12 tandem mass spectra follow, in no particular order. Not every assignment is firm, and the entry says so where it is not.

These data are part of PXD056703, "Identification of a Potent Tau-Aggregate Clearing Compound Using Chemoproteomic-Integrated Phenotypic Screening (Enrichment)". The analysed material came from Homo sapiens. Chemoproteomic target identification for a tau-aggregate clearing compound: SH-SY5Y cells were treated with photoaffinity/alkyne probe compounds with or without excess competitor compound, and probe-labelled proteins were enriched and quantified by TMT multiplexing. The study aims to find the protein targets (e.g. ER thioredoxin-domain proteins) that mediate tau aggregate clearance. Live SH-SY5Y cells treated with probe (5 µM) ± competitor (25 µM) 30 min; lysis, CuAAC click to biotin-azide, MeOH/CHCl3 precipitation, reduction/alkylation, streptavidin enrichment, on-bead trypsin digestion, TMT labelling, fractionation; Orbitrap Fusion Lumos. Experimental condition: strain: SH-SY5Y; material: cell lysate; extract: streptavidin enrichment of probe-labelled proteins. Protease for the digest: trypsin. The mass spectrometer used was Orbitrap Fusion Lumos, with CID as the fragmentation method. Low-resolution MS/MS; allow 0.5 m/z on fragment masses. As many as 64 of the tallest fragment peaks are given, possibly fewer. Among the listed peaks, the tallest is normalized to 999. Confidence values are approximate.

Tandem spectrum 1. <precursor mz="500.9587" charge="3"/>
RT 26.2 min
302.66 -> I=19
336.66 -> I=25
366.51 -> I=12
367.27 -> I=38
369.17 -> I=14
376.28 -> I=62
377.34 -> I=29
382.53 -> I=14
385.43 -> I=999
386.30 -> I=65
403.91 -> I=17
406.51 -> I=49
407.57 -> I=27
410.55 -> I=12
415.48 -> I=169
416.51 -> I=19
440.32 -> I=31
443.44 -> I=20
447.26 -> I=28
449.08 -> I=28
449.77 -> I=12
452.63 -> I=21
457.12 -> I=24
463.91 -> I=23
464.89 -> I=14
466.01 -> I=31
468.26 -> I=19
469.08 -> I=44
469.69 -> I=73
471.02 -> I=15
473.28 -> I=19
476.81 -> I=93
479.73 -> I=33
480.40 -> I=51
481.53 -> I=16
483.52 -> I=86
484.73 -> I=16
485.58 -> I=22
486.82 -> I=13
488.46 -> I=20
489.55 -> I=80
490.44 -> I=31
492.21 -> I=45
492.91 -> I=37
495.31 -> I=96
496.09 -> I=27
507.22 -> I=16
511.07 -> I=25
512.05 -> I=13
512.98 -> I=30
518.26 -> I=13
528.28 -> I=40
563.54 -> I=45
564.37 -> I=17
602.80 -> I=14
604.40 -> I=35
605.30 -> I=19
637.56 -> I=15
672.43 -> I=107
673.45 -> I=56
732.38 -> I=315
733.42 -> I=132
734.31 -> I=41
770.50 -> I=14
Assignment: K[TMT6plex]MDQPPQAK[TMT6plex]
Chance of being right: 0.85
Next best: none
Formula: C60[13C]8H115N15[15N]2O18S | Cleavages seen: 6 of 8 | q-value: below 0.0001 | From protein: Heat shock 70 kDa protein 4 (HSPA4, P34932)
What each peak is:
y1+: 376.28
y5++: 385.43
b5++: 415.48
y2+: 447.26
b6++: 463.91
precursor-H2O+++: 495.31
b3+: 604.40
y4+: 672.43
y4+ isotope: 673.45
b4+: 732.38
b4+ isotope: 733.42

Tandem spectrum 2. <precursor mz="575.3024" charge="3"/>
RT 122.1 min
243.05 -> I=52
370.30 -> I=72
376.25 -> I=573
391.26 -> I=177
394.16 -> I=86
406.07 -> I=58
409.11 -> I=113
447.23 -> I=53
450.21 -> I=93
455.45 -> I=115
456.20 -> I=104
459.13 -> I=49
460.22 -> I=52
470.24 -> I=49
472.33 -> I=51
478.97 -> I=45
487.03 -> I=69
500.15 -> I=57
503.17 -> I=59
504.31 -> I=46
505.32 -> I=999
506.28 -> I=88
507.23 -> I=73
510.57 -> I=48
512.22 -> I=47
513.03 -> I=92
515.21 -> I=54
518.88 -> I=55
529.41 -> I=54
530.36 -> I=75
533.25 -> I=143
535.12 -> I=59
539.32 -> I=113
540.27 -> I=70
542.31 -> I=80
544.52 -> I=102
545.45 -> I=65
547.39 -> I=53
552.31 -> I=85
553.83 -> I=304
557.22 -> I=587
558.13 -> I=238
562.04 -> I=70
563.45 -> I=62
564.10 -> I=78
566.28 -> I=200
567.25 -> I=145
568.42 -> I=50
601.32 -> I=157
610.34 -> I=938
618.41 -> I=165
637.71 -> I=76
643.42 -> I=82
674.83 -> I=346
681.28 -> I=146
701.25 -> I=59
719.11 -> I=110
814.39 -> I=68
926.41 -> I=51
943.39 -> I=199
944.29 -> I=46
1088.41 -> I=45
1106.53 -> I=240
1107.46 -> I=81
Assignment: ENEQSLLEYLEK[TMT6plex]
Chance of being right: 0.99
Next best: none
Formula: C73[13C]4H123N16[15N]O27 | Cleavages seen: 6 of 11 | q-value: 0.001 | From protein: DNA mismatch repair protein Msh6 (MSH6, P52701)
What each peak is:
y1+: 376.25
y4++: 391.26
b8++: 472.33
y2+: 505.32
y2+ isotope: 506.28
y6++: 512.22
b9++: 553.83
b10-H2O++ or y3-NH3+: 601.32
b10++: 610.34
y3+: 618.41
b11++: 674.83
b6+: 701.25
b7+: 814.39
b8-NH3+: 926.41
b8+: 943.39
b8+ isotope: 944.29
b9+: 1106.53
b9+ isotope: 1107.46

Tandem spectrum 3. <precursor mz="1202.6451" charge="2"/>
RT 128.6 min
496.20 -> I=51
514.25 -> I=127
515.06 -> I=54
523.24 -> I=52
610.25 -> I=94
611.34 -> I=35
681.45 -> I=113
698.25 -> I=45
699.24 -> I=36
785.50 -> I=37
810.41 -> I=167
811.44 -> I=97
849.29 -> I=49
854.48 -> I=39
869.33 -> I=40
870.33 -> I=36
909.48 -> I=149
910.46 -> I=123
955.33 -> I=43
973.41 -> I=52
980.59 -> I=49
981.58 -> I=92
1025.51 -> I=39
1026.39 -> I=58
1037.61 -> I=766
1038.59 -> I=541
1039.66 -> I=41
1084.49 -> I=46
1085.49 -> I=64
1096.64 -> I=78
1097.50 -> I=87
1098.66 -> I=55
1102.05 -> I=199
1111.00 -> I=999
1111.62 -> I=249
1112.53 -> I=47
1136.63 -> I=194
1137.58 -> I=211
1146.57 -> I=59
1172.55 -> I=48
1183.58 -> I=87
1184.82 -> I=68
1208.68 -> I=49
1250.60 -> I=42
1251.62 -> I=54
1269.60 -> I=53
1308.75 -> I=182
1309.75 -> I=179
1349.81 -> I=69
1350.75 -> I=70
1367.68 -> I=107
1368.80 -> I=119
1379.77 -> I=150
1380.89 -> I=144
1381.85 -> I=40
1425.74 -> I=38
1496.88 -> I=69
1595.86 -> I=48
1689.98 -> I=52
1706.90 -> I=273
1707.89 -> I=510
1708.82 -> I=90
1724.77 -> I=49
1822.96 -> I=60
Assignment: LAPITSDPTEATAVGAVEASFK[TMT6plex]
Chance of being right: 0.99
Next best: none
Formula: C104[13C]4H175N24[15N]O36 | Cleavages seen: 13 of 21 | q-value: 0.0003 | From protein: Pyruvate kinase PKM (PKM, P14618)
What each peak is:
b5+: 496.20
y2+: 523.24
y3+: 610.25
y3+ isotope: 611.34
y4+: 681.45
b7+: 698.25
y5+: 810.41
y5+ isotope: 811.44
y6+: 909.48
y7+: 980.59
b10+: 1025.51
y8+: 1037.61
y8+ isotope: 1038.59
b11+: 1096.64
y20++: 1111.00
y9+: 1136.63
b13-H2O+: 1250.60
b13-NH3+: 1251.62
y11+: 1308.75
y11+ isotope: 1309.75
b14-H2O+: 1349.81
b14+: 1367.68
y12+: 1379.77
y12+ isotope: 1380.89
y15+: 1706.90

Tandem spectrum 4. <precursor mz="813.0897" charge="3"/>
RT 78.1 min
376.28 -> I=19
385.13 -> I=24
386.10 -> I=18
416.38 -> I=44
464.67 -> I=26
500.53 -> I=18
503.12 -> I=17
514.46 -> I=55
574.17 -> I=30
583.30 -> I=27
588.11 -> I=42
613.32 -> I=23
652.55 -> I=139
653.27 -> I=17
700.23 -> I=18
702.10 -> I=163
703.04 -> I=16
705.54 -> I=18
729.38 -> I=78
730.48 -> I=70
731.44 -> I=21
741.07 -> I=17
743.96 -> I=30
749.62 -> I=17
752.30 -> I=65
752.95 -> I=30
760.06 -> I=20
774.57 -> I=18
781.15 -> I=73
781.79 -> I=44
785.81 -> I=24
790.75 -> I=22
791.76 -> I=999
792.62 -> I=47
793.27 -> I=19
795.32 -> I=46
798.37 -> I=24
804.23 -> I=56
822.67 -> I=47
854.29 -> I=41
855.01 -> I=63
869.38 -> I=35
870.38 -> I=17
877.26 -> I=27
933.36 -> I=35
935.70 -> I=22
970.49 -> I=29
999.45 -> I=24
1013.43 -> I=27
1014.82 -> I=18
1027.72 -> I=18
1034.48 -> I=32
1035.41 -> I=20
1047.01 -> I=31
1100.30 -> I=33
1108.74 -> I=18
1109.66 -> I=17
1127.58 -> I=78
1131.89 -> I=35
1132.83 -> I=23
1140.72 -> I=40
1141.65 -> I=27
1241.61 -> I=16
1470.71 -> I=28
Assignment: [TMT6plex]-DK[TMT6plex]EPVFEVTGM[Oxidation]PENVDR picked at isotope +1
Chance of being right: 0.99
Next best: none
Formula: C100[13C]8H172N24[15N]2O35S | Cleavages seen: 7 of 16 | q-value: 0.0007
What each peak is:
b3++: 416.38
b5++: 514.46
b7++: 652.55
b8++: 702.10
y6+: 729.38
b10++: 781.15
y8+: 933.36
y9+: 1034.48
y9+ isotope: 1035.41

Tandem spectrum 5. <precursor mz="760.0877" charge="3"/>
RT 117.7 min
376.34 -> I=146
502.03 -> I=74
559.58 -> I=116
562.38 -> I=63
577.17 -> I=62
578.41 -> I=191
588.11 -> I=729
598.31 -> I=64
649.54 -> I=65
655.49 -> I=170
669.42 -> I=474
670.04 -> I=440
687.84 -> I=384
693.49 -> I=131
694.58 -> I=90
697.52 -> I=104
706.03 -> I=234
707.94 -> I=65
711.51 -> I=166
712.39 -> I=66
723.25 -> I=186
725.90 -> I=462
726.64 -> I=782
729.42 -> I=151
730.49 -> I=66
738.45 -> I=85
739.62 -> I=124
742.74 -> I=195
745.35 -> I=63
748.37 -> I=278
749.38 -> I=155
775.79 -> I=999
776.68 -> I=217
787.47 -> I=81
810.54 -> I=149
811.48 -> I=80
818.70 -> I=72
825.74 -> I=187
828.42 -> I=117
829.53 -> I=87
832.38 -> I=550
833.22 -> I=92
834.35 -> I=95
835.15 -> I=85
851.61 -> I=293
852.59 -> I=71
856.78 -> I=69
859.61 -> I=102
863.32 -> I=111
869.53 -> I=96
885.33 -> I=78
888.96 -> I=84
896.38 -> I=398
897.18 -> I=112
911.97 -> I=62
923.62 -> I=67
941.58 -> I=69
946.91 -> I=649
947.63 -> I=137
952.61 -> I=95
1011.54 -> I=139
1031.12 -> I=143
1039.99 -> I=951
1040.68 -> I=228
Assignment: SLGETQLVLYGDVEELK[TMT6plex]R
Chance of being right: 0.99
Next best: none
Formula: C98[13C]4H169N24[15N]O33 | Cleavages seen: 11 of 17 | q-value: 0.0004 | From protein: Cytoskeleton-associated protein 4 (CKAP4, Q07065)
What each peak is:
y6++: 502.03
y7++: 559.58
y8++: 588.11
b6-H2O+: 598.31
y9++: 669.42
y10++: 725.90
b7+: 729.42
b7+ isotope: 730.49
y11++: 775.79
b8+: 828.42
y12++: 832.38
y13++: 896.38
b9-H2O+: 923.62
b9+: 941.58
y14++: 946.91
y15++: 1011.54
y16++: 1039.99

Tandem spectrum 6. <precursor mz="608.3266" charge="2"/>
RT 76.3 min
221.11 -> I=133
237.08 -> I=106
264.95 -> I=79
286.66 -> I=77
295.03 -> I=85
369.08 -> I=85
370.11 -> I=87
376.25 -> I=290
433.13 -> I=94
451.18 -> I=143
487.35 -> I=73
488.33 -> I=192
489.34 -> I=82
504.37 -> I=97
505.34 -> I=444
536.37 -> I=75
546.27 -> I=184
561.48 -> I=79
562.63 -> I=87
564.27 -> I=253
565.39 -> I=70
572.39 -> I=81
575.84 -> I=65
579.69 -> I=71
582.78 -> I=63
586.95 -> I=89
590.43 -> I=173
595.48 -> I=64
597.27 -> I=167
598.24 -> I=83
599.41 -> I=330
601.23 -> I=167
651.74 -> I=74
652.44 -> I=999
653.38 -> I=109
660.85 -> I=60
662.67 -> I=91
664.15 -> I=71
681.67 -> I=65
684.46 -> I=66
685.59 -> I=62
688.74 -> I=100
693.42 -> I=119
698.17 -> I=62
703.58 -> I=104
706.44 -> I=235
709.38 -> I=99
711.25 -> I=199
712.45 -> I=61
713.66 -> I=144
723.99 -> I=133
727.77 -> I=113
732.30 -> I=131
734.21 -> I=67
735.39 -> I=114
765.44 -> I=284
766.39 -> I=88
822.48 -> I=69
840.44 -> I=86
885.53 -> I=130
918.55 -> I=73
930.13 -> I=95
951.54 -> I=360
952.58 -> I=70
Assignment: TYGEIFEK[TMT6plex]
Chance of being right: 0.99
Next best: none
Formula: C54[13C]4H87N10[15N]O17 | Cleavages seen: 5 of 7 | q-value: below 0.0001 | From protein: NADH dehydrogenase [ubiquinone] 1 subunit C2 (NDUFC2, O95298)
What each peak is:
a2+: 237.08
y1+: 376.25
b4-H2O+: 433.13
b4+: 451.18
y2-H2O+: 487.35
y2-NH3+: 488.33
y2-NH3+ isotope: 489.34
y2+: 505.34
a5+: 536.37
b5-H2O+: 546.27
b5+: 564.27
b5+ isotope: 565.39
precursor-H2O++: 599.41
y3+: 652.44
y3+ isotope: 653.38
b6+: 711.25
y4+: 765.44
y4+ isotope: 766.39
b7-H2O+: 822.48
b7+: 840.44
y6+: 951.54
y6+ isotope: 952.58

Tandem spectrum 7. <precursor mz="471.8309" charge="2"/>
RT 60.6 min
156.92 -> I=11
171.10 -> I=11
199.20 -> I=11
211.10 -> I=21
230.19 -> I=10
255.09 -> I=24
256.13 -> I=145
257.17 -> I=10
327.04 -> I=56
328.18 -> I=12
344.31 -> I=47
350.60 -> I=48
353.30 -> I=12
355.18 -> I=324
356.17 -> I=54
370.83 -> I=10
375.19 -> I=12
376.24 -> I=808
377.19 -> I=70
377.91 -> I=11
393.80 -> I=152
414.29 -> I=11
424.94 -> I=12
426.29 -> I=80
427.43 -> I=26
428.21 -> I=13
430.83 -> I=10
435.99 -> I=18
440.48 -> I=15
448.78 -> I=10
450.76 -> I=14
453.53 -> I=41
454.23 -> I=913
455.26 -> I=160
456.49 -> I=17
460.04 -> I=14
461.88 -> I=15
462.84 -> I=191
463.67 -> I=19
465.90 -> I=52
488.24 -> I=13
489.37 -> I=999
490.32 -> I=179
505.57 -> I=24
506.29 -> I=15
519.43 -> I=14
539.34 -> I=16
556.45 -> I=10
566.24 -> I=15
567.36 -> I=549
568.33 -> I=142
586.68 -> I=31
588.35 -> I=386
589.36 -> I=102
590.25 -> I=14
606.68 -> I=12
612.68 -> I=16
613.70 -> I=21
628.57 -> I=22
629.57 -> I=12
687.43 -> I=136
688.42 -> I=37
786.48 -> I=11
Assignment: GVVVVIK[TMT6plex]
Chance of being right: 0.95
Next best: none
Formula: C42[13C]4H84N9[15N]O10 | Cleavages seen: 5 of 6 | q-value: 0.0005 | From protein: Large ribosomal subunit protein eL28 (RPL28, P46779)
What each peak is:
b3+: 256.13
y4++: 344.31
b4+: 355.18
b4+ isotope: 356.17
y1+: 376.24
y1+ isotope: 377.19
y5++: 393.80
a5+: 426.29
b5+: 454.23
b5+ isotope: 455.26
precursor-H2O++: 462.84
y2+: 489.37
y2+ isotope: 490.32
b6+: 567.36
b6+ isotope: 568.33
y3+: 588.35
y3+ isotope: 589.36
y4+: 687.43
y4+ isotope: 688.42

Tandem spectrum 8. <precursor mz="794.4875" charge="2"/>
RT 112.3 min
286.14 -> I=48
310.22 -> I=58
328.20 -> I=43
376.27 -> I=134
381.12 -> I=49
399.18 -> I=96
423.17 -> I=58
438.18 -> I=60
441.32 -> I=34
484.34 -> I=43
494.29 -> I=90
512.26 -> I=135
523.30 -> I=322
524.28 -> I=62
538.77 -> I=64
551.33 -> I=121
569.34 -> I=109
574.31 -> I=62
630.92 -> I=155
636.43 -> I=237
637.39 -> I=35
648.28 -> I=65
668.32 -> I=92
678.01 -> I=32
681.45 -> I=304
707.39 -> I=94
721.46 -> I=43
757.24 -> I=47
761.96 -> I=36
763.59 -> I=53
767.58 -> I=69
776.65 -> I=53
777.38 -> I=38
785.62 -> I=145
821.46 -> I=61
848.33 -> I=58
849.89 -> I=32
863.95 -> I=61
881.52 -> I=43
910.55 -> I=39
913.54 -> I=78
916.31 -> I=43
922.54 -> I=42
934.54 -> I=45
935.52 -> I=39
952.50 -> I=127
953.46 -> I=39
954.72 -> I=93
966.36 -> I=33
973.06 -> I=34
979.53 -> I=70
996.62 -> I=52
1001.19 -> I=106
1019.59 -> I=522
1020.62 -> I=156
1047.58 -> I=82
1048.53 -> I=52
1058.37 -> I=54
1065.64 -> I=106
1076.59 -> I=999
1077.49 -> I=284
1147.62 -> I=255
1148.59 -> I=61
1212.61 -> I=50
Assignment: IITLAGPTNAIFK[TMT6plex]
Chance of being right: 0.99
Next best: none
Formula: C72[13C]4H127N16[15N]O19 | Cleavages seen: 11 of 12 | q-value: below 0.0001 | From protein: Poly(rC)-binding protein 2 (PCBP2, Q15366)
What each peak is:
b3-H2O+: 310.22
b3+: 328.20
y1+: 376.27
b4-H2O+: 423.17
b4+: 441.32
a5+: 484.34
b5-H2O+: 494.29
b5+: 512.26
y2+: 523.30
y2+ isotope: 524.28
y8++: 538.77
b6-H2O+: 551.33
b6+: 569.34
y9++: 574.31
y10++: 630.92
y3+: 636.43
y3+ isotope: 637.39
b7-H2O+: 648.28
y11++: 681.45
y4+: 707.39
precursor-H2O++: 785.62
y5+: 821.46
b9+: 881.52
y6+: 922.54
b10-H2O+: 934.54
b10+: 952.50
b10+ isotope: 953.46
y7+: 1019.59
y7+ isotope: 1020.62
b11-H2O+: 1047.58
b11+: 1065.64
y8+: 1076.59
y8+ isotope: 1077.49
y9+: 1147.62
y9+ isotope: 1148.59
b12+: 1212.61

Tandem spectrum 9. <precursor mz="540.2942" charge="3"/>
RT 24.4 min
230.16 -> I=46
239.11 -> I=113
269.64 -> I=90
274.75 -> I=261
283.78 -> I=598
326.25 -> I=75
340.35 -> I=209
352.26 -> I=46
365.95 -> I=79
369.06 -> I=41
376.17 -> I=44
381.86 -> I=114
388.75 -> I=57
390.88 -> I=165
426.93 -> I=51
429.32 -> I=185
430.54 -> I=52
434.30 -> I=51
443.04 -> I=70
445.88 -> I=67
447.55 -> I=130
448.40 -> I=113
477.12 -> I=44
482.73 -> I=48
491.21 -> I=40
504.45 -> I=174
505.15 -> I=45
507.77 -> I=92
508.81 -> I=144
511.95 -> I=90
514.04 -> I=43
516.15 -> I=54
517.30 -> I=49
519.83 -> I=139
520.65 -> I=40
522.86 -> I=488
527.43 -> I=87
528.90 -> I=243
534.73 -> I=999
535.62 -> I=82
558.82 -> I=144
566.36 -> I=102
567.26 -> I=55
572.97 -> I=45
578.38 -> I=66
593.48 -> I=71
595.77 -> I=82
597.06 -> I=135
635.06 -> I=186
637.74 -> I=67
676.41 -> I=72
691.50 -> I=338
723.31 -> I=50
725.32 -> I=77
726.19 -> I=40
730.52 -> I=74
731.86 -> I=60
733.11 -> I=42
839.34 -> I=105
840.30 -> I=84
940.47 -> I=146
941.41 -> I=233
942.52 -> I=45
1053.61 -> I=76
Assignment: K[TMT6plex]AHLTNQYMQR
Chance of being right: 0.65
Next best: [TMT6plex]-KAHLTNQYMQR, 0.30
Positional isomers that this scan does not fully resolve.
From protein: Polyadenylate-binding protein 4 (PABPC4, Q13310)
What each peak is for the first candidate:
b3++: 283.78
b4++: 340.35
b5-H2O++: 381.86
b5++: 390.88
b2+: 429.32
y3+: 434.30
b7++: 511.95
y8++: 527.43
b3+: 566.36
b8++: 593.48
y9++: 595.77
y5+: 725.32
y5+ isotope: 726.19
y6+: 839.34
y7+: 940.47
y8+: 1053.61

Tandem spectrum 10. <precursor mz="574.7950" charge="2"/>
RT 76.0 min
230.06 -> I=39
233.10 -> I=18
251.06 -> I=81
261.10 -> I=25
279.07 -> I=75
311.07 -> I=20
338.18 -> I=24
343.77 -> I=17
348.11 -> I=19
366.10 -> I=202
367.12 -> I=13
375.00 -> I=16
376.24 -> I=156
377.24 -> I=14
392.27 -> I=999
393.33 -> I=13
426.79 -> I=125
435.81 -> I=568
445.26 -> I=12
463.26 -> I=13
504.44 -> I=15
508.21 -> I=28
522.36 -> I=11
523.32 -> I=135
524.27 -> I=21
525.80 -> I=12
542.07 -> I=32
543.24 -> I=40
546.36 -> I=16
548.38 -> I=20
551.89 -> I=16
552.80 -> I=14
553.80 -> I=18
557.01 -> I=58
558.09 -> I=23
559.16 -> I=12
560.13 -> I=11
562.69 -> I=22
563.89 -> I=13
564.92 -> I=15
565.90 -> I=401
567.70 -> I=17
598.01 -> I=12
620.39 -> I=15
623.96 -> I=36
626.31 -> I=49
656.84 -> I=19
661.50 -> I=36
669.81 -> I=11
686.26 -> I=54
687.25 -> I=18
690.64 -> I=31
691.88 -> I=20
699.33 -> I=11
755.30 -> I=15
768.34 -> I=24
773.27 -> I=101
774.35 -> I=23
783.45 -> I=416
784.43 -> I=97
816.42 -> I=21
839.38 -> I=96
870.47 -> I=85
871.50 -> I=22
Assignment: DYSPYFK[TMT6plex]
Chance of being right: 0.99
Next best: none
Formula: C53[13C]4H78N9[15N]O15 | Cleavages seen: 5 of 6 | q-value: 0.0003
What each peak is:
a2+: 251.06
b2-H2O+: 261.10
b2+: 279.07
a3+: 338.18
b3+: 366.10
b3+ isotope: 367.12
y1+: 376.24
y1+ isotope: 377.24
y4++: 392.27
y5-H2O++: 426.79
y5++: 435.81
y2+: 523.32
y2+ isotope: 524.27
precursor-H2O++: 565.90
b5+: 626.31
y3+: 686.26
y3+ isotope: 687.25
b6+: 773.27
b6+ isotope: 774.35
y4+: 783.45
y4+ isotope: 784.43
y5+: 870.47
y5+ isotope: 871.50

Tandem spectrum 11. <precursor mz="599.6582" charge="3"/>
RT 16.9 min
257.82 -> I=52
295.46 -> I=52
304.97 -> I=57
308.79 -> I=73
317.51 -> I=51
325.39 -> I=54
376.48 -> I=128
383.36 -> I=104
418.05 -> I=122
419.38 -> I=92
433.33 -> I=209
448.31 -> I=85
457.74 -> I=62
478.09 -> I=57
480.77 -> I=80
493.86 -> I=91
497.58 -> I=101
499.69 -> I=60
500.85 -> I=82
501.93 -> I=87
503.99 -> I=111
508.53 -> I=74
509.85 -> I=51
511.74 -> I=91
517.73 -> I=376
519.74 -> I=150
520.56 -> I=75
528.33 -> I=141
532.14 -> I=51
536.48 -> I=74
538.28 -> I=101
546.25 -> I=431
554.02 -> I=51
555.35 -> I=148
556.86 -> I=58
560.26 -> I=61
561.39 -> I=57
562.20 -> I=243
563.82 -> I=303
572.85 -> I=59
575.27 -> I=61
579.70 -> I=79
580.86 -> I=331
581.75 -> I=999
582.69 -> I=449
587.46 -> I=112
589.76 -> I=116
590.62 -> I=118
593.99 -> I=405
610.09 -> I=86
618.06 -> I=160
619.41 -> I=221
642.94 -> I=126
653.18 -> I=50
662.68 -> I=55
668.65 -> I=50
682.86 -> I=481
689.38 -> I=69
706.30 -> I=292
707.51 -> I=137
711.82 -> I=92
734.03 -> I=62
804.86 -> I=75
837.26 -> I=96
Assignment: K[TMT6plex]TTQSGQMSGEGK[TMT6plex]
Chance of being right: 0.80
Next best: [TMT6plex]-KTTQSGQMSGEGK[TMT6plex], 0.15
Positional isomers that this scan does not fully resolve.
From protein: Cleavage and polyadenylation specificity factor subunit 6 (CPSF6, Q16630)
What each peak is for the first candidate:
y1+: 376.48
y6++: 419.38
y2+: 433.33
b7++: 480.77
y8++: 511.74
b8++: 546.25
y9++: 555.35
b3+: 560.26
y3+: 562.20
b9-H2O++: 580.86
b9++: 589.76
precursor-H2O+++: 593.99
y4+ or y10++: 619.41
b11++: 682.86
y5-NH3+: 689.38
y5+: 706.30

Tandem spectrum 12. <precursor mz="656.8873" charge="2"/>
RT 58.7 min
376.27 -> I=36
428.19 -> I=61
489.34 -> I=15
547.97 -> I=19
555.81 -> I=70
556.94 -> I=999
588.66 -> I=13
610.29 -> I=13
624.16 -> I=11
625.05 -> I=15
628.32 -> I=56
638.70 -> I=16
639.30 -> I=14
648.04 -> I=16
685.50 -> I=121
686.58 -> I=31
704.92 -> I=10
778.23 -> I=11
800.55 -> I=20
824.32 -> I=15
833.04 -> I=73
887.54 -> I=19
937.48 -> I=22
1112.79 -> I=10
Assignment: SLPQSDPVLK[TMT6plex]
Chance of being right: 0.99
Next best: none
Formula: C56[13C]4H102N13[15N]O18 | Cleavages seen: 5 of 9 | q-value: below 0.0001 | From protein: Glyoxalase domain-containing protein 4 (GLOD4, Q9HC38)
What each peak is:
y1+: 376.27
y2+: 489.34
y8++: 556.94
b6-H2O+: 610.29
b6+: 628.32
y4+: 685.50
y4+ isotope: 686.58
y5+: 800.55
b9+: 937.48